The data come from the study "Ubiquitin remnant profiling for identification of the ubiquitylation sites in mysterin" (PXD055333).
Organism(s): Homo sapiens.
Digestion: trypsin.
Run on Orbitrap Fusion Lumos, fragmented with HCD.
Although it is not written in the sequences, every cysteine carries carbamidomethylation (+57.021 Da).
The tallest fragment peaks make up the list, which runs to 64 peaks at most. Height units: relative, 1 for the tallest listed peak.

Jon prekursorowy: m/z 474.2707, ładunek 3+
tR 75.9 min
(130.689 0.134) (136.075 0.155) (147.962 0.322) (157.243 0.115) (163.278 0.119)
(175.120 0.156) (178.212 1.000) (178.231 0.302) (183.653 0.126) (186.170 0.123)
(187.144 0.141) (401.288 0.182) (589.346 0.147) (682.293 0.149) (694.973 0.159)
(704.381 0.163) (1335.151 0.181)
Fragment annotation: y1 = 175.120; y3 = 401.288; y5 = 589.346; y6 = 704.381
Match: IK(+114.04)FLTDGMLLR [90%]
Chemical formula: C64H109N17O17S; Precursor error: -0.4 ppm; Source protein: ATP-dependent RNA helicase DHX33 (DHX33, Q9H6R0); Species: Homo sapiens; Order not fixed by the main ion series: I1-T5, G7-M8